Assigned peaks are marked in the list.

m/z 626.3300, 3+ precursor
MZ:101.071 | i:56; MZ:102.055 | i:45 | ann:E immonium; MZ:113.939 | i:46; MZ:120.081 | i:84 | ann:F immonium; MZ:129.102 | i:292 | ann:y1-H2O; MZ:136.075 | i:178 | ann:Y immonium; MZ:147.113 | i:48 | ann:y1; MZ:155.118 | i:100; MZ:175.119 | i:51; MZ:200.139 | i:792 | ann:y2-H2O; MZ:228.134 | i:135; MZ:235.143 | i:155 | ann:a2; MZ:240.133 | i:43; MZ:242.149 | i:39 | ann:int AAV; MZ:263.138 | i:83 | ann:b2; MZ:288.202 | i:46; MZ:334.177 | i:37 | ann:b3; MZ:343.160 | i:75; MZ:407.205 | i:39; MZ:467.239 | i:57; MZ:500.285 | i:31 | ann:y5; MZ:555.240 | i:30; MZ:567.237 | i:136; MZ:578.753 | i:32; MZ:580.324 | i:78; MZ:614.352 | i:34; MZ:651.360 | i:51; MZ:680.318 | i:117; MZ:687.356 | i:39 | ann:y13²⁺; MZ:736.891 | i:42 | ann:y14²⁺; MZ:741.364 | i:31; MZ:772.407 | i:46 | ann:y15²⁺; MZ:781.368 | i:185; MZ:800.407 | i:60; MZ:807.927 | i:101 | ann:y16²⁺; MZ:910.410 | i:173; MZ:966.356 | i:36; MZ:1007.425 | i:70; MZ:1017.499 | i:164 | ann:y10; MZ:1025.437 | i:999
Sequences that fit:
1. VYAAVVEKPGDTFPNAAK, fairly high, 90%
Modifications: none
Formula: C86H133N21O26
Calculated mass: 1875.9731 Da
Matched intensity: 45%
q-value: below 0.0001

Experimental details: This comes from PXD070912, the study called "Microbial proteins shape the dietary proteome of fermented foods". Recorded for this sample: material: tempeh; extract: SDS lysate, S-Trap tryptic peptides. Digestion protease: trypsin. The instrument was Orbitrap Exploris 480, and the fragmentation method was HCD.